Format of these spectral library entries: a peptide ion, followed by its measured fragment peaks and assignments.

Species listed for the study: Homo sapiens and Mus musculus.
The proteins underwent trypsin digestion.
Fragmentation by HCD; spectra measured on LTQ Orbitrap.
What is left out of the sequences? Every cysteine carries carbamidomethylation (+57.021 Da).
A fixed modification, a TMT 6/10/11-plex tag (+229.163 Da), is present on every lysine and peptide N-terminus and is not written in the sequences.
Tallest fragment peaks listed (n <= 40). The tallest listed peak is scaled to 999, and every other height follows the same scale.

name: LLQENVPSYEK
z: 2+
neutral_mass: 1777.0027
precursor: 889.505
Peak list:
110.071 <80>
120.080 <87>
136.075 <51> (imm. Y)
173.149 <39>
175.118 <103>
178.349 <542>
186.152 <53>
188.159 <60>
227.065 <105>
230.170 <999> (cleaved tag)
235.107 <49>
242.149 <38> (internal LQ)
248.180 <94>
269.087 <84>
315.259 <162> (a_1)
340.161 <46>
343.254 <279> (b_1)
346.139 <38>
358.228 <45>
367.228 <46>
368.156 <89>
376.275 <354> (y_1)
428.343 <38> (a_2)
456.338 <163> (b_2)
505.318 <67> (y_2)
523.343 <79>
556.401 <38> (a_3)
584.396 <150> (b_3)
652.385 <45>
668.381 <55> (y_3)
685.443 <67> (a_4)
713.438 <177> (b_4)
723.423 <39>
755.411 <39> (y_4)
799.486 <106> (a_5)
827.481 <330> (b_5)
852.464 <451> (y_5)
898.555 <96> (a_6)
926.549 <90> (b_6)
951.531 <52> (y_6)
END
Confidence: 0.99

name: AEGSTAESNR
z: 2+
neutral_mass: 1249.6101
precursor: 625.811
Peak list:
112.087 <104> (imm. R-NH3)
158.092 <220> (y_1-NH3)
175.119 <716> (y_1)
178.348 <121>
201.087 <105> (internal AE)
230.170 <576> (cleaved tag)
230.176 <101>
255.109 <174>
272.135 <246> (y_2-NH3)
273.212 <199> (a_1)
289.162 <102> (y_2)
301.208 <260> (b_1)
342.141 <152>
359.167 <171> (y_3-NH3)
376.194 <604> (y_3)
402.256 <161> (a_2)
430.251 <324> (b_2)
487.272 <173> (b_3)
546.310 <115> (a_4)
574.304 <317> (b_4)
576.273 <125> (y_5)
616.807 <244> (prec-H2O 2+)
617.299 <152> (prec-NH3 2+)
647.356 <187> (a_5)
657.341 <283> (b_5-H2O)
675.351 <663> (b_5)
718.393 <146> (a_6)
728.378 <134> (b_6-H2O)
746.388 <603> (b_6)
821.373 <605> (y_8)
847.436 <190> (a_7)
875.430 <579> (b_7)
950.415 <337> (y_9)
962.462 <146> (b_8)
1021.453 <353>
1075.468 <293>
1078.476 <208>
1092.490 <958>
1093.490 <999>
1095.499 <573>
END
Confidence: 0.99

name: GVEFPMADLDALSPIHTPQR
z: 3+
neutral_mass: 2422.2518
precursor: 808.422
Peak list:
110.071 <85> (imm. H)
120.081 <84> (imm. F)
159.092 <161>
175.119 <114> (y_1)
178.346 <65>
183.149 <80>
201.123 <74> (internal LS)
229.118 <85> (internal VE)
230.170 <245> (cleaved tag)
315.259 <73>
343.254 <149>
344.124 <76>
380.215 <143>
383.204 <78> (y_3-NH3)
386.260 <87> (b_2)
400.230 <185> (y_3)
415.164 <188> (internal PMAD)
474.295 <255>
501.278 <121> (y_4)
515.302 <519> (b_3)
587.378 <154>
631.397 <377>
634.375 <163> (a_4)
638.335 <142> (y_5)
643.275 <64> (internal PMADLD)
662.370 <999> (b_4)
848.472 <299> (y_7)
890.463 <180> (b_6)
935.504 <251> (y_8)
961.500 <90> (b_7)
985.536 <83>
996.491 <77>
997.494 <96>
1029.555 <104>
1048.588 <101> (y_9)
1076.526 <273> (b_8)
1119.624 <89> (y_10)
1234.650 <80> (y_11)
1304.635 <76> (b_10)
1305.638 <80> (b_10 iso1)
END
Confidence: 0.99

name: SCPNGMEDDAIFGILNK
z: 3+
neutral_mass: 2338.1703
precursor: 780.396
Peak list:
110.071 <212>
120.081 <525> (imm. F)
136.075 <126>
167.092 <74>
175.118 <127>
177.102 <78>
178.348 <722>
198.076 <73>
230.170 <999> (cleaved tag)
248.180 <146>
288.134 <72>
327.176 <181>
342.092 <82>
343.254 <90>
344.213 <67>
373.178 <115>
376.275 <571> (y_1)
392.186 <109>
457.217 <84>
459.239 <601>
473.292 <79> (y_2-NH3)
477.232 <244> (b_2)
490.318 <430> (y_2)
556.292 <244>
603.401 <360> (y_3)
655.396 <89>
688.326 <164> (b_4)
716.485 <70> (y_4)
745.348 <308> (b_5)
773.506 <207> (y_5)
784.384 <152>
819.370 <81>
837.381 <98>
848.391 <90> (a_6)
876.387 <193> (b_6)
913.425 <155>
920.574 <139> (y_6)
1120.456 <70> (b_8)
1235.482 <257> (b_9)
1306.518 <203> (b_10)
END
Confidence: 0.99

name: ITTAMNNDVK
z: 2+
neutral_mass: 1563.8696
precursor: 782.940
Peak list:
110.071 <69>
136.075 <93>
173.149 <61>
175.118 <84>
175.156 <34>
178.345 <89>
178.351 <193>
186.153 <84>
188.159 <36>
230.170 <999> (cleaved tag)
248.180 <92>
315.259 <220> (a_1)
331.218 <38>
343.254 <204> (b_1)
347.123 <70>
359.212 <53>
365.134 <62>
376.275 <251> (y_1)
400.275 <39>
444.301 <144> (b_2)
473.329 <42>
475.343 <265> (y_2)
517.353 <43> (a_3)
527.339 <59> (b_3-H2O)
545.349 <127> (b_3)
588.390 <48> (a_4)
590.369 <46> (y_3)
598.377 <43> (b_4-H2O)
616.385 <156> (b_4)
664.351 <37>
683.353 <43>
704.412 <44> (y_4)
747.425 <64> (b_5)
818.456 <68> (y_5)
861.467 <57> (b_6)
949.494 <49> (y_6)
1090.536 <114> (b_8)
1222.625 <45> (y_9)
1408.745 <37>
1409.755 <74>
END
Confidence: 0.99